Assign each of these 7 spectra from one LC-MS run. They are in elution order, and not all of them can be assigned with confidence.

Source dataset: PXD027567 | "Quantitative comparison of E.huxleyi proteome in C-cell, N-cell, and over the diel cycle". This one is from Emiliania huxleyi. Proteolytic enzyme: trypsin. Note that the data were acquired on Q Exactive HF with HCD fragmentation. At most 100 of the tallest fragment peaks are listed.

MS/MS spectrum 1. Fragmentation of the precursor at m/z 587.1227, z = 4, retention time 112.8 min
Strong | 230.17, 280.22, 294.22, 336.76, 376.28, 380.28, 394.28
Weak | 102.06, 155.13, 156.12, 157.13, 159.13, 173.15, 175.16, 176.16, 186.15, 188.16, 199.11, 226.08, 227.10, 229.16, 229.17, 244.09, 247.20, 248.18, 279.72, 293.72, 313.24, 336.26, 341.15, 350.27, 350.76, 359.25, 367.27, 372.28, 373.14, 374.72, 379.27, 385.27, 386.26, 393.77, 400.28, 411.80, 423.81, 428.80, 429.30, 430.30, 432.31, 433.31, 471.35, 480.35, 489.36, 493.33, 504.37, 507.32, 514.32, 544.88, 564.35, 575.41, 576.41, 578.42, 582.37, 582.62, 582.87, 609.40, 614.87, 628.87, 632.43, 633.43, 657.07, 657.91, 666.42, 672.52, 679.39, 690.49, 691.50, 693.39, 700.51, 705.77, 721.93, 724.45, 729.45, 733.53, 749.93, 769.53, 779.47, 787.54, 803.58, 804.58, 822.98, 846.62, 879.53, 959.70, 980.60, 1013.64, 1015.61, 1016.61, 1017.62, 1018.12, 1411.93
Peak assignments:
* 102.06 = immonium E
* 199.11 = int(PE-CO)
* 226.08 = int(EN-H2O)
* 227.10 = int(PE)
* 230.17 = intact tag
* 244.09 = int(EN)
* 294.22 = b1++
* 341.15 = int(PEN)
* 350.76 = b2++
* 359.25 = y1-NH3
* 367.27 = y2++
* 373.14 = int(ENE)
* 376.28 = y1
* 385.27 = b3-H2O++
* 394.28 = b3++
* 423.81 = y3++
* 471.35 = int(LK(+229.16))
* 480.35 = y4++
* 507.32 = b5++
* 544.88 = y5++
* 564.35 = b6++
* 582.37 = parent-H2O++++
* 582.62 = parent-NH3++++
* 582.87 = parent-NH3++++ isotope
* 609.40 = y6++
* 628.87 = b7++
* 657.07 = b11+++
* 657.91 = y7-NH3++
* 666.42 = y7++
* 672.52 = a2
* 693.39 = b8++
* 700.51 = b2
* 721.93 = y8-H2O++
* 733.53 = y2
* 749.93 = b9++
* 769.53 = b3-H2O
* 779.47 = y9++
* 787.54 = b3
* 822.98 = y10++
* 846.62 = y3
* 879.53 = y11++
* 959.70 = y4
* 1013.64 = b5
Leading candidate: (+229.16)-K(+229.16)LSPENEELLK(+229.16)K(+229.16) picked at isotope +1 (confidence 99%)
Modifications: a TMT 6/10/11-plex tag on the N-terminus, a TMT 6/10/11-plex tag on K1, a TMT 6/10/11-plex tag on K11 and a TMT 6/10/11-plex tag on K12

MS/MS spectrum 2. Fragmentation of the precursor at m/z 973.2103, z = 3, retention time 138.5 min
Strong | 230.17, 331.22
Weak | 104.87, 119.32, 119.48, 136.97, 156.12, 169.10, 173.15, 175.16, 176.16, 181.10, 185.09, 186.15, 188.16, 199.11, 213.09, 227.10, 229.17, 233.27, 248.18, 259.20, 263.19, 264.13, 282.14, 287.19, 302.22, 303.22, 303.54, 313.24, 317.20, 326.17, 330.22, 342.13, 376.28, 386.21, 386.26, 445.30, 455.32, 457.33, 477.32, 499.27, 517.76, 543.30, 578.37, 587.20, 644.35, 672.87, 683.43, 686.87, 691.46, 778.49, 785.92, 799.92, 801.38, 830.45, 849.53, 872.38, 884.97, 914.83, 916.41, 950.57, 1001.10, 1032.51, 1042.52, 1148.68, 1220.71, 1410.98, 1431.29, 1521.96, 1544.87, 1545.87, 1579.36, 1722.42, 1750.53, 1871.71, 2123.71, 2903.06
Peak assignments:
* 230.17 = intact tag
* 303.22 = a1
* 326.17 = int(PEV)
* 331.22 = b1
* 342.13 = int(PDE)
* 376.28 = y1
* 477.32 = y2
* 543.30 = b3
* 578.37 = y3
* 683.43 = int(VK(+229.16)PE)
* 686.87 = b8++
* 691.46 = y4
* 778.49 = y5
* 799.92 = b10++
* 801.38 = b5
* 830.45 = y19+++
* 849.53 = y6
* 884.97 = b12++
* 916.41 = b6
* 950.57 = y7
* 1001.10 = y15++
* 1148.68 = y9
* 1544.87 = y13
* 1545.87 = y13 isotope
Leading candidate: (+229.16)-TPDEEDVK(+229.16)PEVAPTTASLTTK(+229.16) picked at isotope +1 (confidence 99%)
Modifications: a TMT 6/10/11-plex tag on the N-terminus, a TMT 6/10/11-plex tag on K8 and a TMT 6/10/11-plex tag on K21

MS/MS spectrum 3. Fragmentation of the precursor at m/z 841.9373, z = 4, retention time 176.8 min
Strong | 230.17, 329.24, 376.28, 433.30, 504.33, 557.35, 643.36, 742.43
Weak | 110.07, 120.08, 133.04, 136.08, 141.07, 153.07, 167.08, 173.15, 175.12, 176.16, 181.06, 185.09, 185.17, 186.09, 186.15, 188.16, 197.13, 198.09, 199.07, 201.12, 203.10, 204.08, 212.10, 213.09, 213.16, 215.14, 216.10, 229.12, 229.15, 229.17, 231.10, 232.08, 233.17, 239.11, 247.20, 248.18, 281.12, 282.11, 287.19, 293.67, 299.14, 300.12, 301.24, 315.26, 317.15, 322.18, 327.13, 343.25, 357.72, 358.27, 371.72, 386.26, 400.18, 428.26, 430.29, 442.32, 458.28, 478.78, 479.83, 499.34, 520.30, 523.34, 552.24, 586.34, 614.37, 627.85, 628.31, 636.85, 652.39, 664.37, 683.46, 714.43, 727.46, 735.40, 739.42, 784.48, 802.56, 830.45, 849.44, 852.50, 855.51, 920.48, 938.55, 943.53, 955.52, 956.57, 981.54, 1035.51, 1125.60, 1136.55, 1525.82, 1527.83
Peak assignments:
* 110.07 = immonium H
* 120.08 = immonium F
* 133.04 = immonium C(cam)
* 185.09 = int(TT-H2O)
* 185.17 = int(VI-CO)
* 186.09 = int(QG)
* 197.13 = int(IT-H2O)
* 198.09 = int(TN-H2O)
* 201.12 = int(EV-CO)
* 203.10 = int(TT)
* 204.08 = int(AC(+57.02)-CO)
* 213.09 = int(TE-H2O)
* 213.16 = int(VI)
* 215.14 = int(IT)
* 216.10 = int(TN)
* 229.12 = int(EV)
* 230.17 = intact tag
* 231.10 = int(TE)
* 232.08 = int(AC(+57.02))
* 239.11 = int(TH)
* 299.14 = int(TTN-H2O)
* 301.24 = a1
* 317.15 = int(TTN)
* 329.24 = b1
* 358.27 = y1-H2O
* 376.28 = y1
* 430.29 = a2
* 433.30 = y2
* 458.28 = b2
* 504.33 = y3
* 552.24 = int(PTHTD)
* 586.34 = b3
* 628.31 = y10-H2O++
* 643.36 = b4
* 664.37 = y4
* 714.43 = a5
* 735.40 = y5
* 742.43 = b5
* 849.44 = y6
* 855.51 = b6
* 920.48 = y7
* 938.55 = b7-H2O
* 956.57 = b7
* 1035.51 = y8
* 1136.55 = y9
Leading candidate: (+229.16)-VEQGVITTNTEVIFMPTHTDANAC(+57.02)AGK(+229.16) picked at isotope +2 (confidence 99%)
Modifications: a TMT 6/10/11-plex tag on the N-terminus, carbamidomethylation on C24 and a TMT 6/10/11-plex tag on K27

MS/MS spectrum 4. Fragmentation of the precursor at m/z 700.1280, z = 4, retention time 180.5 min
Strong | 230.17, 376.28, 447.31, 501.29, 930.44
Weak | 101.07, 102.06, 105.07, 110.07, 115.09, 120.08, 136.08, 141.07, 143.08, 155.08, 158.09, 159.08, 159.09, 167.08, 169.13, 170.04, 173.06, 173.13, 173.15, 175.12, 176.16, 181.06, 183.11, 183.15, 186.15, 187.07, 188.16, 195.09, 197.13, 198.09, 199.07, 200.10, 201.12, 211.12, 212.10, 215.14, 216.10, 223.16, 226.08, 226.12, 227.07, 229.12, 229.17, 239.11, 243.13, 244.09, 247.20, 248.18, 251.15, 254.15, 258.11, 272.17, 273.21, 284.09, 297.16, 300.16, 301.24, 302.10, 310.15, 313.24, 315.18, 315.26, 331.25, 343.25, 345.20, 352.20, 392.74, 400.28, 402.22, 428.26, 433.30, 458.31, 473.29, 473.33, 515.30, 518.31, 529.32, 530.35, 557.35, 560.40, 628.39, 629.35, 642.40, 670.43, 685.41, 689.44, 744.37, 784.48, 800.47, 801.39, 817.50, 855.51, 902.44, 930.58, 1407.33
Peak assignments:
* 101.07 = immonium Q
* 102.06 = immonium E
* 110.07 = immonium H
* 230.17 = intact tag
* 284.09 = int(DGE-H2O)
* 300.16 = int(GEI)
* 302.10 = int(DGE)
* 310.15 = int(ATH)
* 345.20 = b1
* 352.20 = int(THL)
* 376.28 = y1
* 402.22 = b2
* 447.31 = y2
* 473.29 = a3
* 501.29 = b3
* 560.40 = y3
* 629.35 = b4
* 689.44 = y4
* 744.37 = b5
* 800.47 = y5-NH3
* 801.39 = b6
* 817.50 = y5
* 902.44 = a7
* 930.44 = b7
* 930.58 = y6
Leading candidate: (+229.16)-DGVQDGEISQADLATHLQELAK(+229.16) picked at isotope +1 (confidence 99%)
Modifications: a TMT 6/10/11-plex tag on the N-terminus and a TMT 6/10/11-plex tag on K22

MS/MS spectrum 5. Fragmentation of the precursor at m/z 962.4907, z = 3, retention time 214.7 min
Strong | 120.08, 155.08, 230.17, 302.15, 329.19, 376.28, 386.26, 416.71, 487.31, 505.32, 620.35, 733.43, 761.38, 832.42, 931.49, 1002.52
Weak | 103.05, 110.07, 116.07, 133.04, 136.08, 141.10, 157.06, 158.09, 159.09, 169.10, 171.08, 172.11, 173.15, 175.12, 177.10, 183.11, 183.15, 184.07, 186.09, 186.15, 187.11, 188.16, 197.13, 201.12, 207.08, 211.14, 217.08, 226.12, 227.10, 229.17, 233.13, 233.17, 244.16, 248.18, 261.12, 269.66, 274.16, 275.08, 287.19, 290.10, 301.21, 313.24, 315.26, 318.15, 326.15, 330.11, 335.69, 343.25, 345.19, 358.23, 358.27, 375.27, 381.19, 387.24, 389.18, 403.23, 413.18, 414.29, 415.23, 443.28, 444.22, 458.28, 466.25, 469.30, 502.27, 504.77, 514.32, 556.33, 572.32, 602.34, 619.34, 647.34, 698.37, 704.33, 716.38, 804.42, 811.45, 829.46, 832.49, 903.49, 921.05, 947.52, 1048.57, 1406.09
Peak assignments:
* 120.08 = immonium F
* 133.04 = immonium C(cam)
* 141.10 = int(AP-CO)
* 155.08 = int(PG)
* 158.09 = int(NA-CO)
* 169.10 = int(AP)
* 183.11 = int(VT-H2O)
* 186.09 = int(NA)
* 201.12 = int(VT)
* 217.08 = int(TD)
* 226.12 = int(APG)
* 230.17 = intact tag
* 244.16 = y2-H2O++
* 275.08 = int(C(+57.02)N)
* 287.19 = b1
* 290.10 = int(SSD)
* 302.15 = int(PGF)
* 358.27 = a2
* 376.28 = y1
* 386.26 = b2
* 415.23 = int(PGFI)
* 469.30 = b3-H2O
* 487.31 = b3
* 502.27 = int(PGFIS)
* 505.32 = y2
* 602.34 = y3-H2O
* 619.34 = a4
* 620.35 = y3
* 647.34 = b4
* 733.43 = y4
* 761.38 = b5
* 804.42 = a6
* 832.42 = b6
* 832.49 = y5
* 903.49 = a7
* 931.49 = b7
* 947.52 = y6
* 1002.52 = b8
* 1048.57 = y7
Leading candidate: (+229.16)-GVTC(+57.02)NAVAPGFISSDMTDVLDEK(+229.16) picked at isotope +1 (confidence 99%)
Modifications: a TMT 6/10/11-plex tag on the N-terminus, carbamidomethylation on C4 and a TMT 6/10/11-plex tag on K23

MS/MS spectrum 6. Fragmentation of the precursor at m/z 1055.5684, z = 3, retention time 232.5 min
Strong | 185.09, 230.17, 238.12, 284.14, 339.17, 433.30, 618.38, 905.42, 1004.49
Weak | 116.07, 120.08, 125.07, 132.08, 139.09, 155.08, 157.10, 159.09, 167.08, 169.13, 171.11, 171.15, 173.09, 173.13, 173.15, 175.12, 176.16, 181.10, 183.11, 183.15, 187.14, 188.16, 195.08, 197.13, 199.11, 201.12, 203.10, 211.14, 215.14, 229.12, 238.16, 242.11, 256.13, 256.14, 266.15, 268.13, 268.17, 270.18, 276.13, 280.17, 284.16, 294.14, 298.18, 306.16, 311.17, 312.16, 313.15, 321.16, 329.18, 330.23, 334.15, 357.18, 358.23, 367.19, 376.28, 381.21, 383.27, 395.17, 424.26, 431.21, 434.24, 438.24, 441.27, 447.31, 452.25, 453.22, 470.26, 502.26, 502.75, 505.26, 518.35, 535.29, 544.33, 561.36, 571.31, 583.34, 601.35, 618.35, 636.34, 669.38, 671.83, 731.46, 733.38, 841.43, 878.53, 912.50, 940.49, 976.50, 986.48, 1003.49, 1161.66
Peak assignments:
* 120.08 = immonium F
* 155.08 = int(AT-H2O)
* 157.10 = int(PS-CO)
* 159.09 = immonium W
* 167.08 = int(PS-H2O)
* 169.13 = int(VP-CO)
* 171.11 = int(LG)
* 173.09 = int(AT)
* 173.13 = int(TV-CO)
* 183.11 = int(TV-H2O)
* 185.09 = int(PS)
* 187.14 = int(TL-CO)
* 197.13 = int(VP)
* 201.12 = int(TV)
* 203.10 = int(TT)
* 215.14 = int(TL)
* 229.12 = int(LD)
* 230.17 = intact tag
* 238.12 = int(PSA-H2O)
* 256.13 = int(PSA)
* 256.14 = int(PW-CO)
* 266.15 = int(VPS-H2O)
* 284.14 = int(PW)
* 284.16 = int(VPS)
* 306.16 = int(WF-CO)
* 312.16 = int(DVP)
* 330.23 = a1
* 334.15 = int(WF)
* 357.18 = int(PSAT)
* 358.23 = b1
* 376.28 = y1
* 431.21 = int(PWF)
* 433.30 = y2
* 441.27 = b2-CH4SO
* 470.26 = int(PSATL)
* 505.26 = b2
* 544.33 = y3-NH3
* 561.36 = y3
* 571.31 = int(PSATLT)
* 601.35 = y4-NH3
* 618.35 = b3
* 618.38 = y4
* 669.38 = b4-CH4SO
* 731.46 = y5
* 733.38 = b4
* 841.43 = b6-CH4SO
* 878.53 = y6
* 905.42 = b6
* 940.49 = b7-CH4SO
* 976.50 = a7
* 986.48 = b7-H2O
* 1004.49 = b7
* 1161.66 = y8
Leading candidate: (+229.16)-QM(+15.99)LDGDVPSATLTTVVEPWFLGQGK(+229.16) picked at isotope +1 (confidence 99%)
Modifications: a TMT 6/10/11-plex tag on the N-terminus, oxidation on M2 and a TMT 6/10/11-plex tag on K25

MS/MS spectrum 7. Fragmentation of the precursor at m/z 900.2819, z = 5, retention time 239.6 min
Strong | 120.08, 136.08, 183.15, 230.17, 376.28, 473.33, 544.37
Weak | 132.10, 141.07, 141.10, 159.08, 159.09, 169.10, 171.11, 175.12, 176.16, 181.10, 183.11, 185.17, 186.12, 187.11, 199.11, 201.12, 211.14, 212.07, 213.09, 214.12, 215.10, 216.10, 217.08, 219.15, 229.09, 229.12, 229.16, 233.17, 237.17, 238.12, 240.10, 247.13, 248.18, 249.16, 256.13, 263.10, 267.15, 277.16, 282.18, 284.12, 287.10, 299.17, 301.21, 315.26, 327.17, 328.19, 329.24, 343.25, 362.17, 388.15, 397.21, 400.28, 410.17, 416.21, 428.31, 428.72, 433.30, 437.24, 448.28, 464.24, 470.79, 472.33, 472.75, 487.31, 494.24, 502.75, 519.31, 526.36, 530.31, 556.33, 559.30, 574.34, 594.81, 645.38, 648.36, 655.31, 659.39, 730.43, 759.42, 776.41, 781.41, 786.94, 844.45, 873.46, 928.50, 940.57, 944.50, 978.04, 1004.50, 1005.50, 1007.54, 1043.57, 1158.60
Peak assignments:
* 120.08 = immonium F
* 136.08 = immonium Y
* 141.07 = int(SA-H2O)
* 141.10 = int(PA-CO)
* 159.08 = int(SA)
* 169.10 = int(PA)
* 171.11 = int(AV)
* 181.10 = int(TP-H2O)
* 183.11 = int(VT-H2O)
* 183.15 = int(PI-CO)
* 187.11 = int(VD-CO)
* 199.11 = int(TP)
* 201.12 = int(VT)
* 211.14 = int(PI)
* 213.09 = int(DP)
* 215.10 = int(VD)
* 217.08 = int(TD)
* 229.09 = int(NN)
* 230.17 = intact tag
* 237.17 = y2++
* 249.16 = int(LY-CO)
* 263.10 = int(FD)
* 277.16 = int(LY)
* 282.18 = int(PIA)
* 284.12 = int(DPA)
* 287.10 = int(DNG)
* 315.26 = a1
* 328.19 = int(IVD)
* 343.25 = b1
* 362.17 = int(DVF)
* 376.28 = y1
* 388.15 = int(TDNG)
* 397.21 = int(PIAD)
* 400.28 = b2
* 410.17 = int(FFD)
* 470.79 = y7++
* 473.33 = y2
* 487.31 = b3
* 526.36 = y3-H2O
* 530.31 = int(DGK(+229.16))
* 544.37 = y3
* 556.33 = b4-H2O
* 574.34 = b4
* 645.38 = b5
* 659.39 = y4
* 730.43 = y5
* 759.42 = b6
* 786.94 = b12++
* 844.45 = b13++
* 873.46 = b7
* 928.50 = b15++
* 940.57 = y7
* 944.50 = b8
* 978.04 = b16++
* 1043.57 = b9
* 1158.60 = b10
Leading candidate: (+229.16)-LGSSANNAVDGK(+229.16)DPAVTDNGLYIVDVFFDTPIADAPK(+229.16) picked at isotope +3 (confidence 80%); alternatively (+229.16)-LGSSANNAVDGK(+229.16)DPAVTDN(+0.98)GLYIVDVFFDTPIADAPK(+229.16) picked at isotope +2 (confidence 20%)
A deamidated peptide is hard to tell from a heavier isotope of the unmodified one.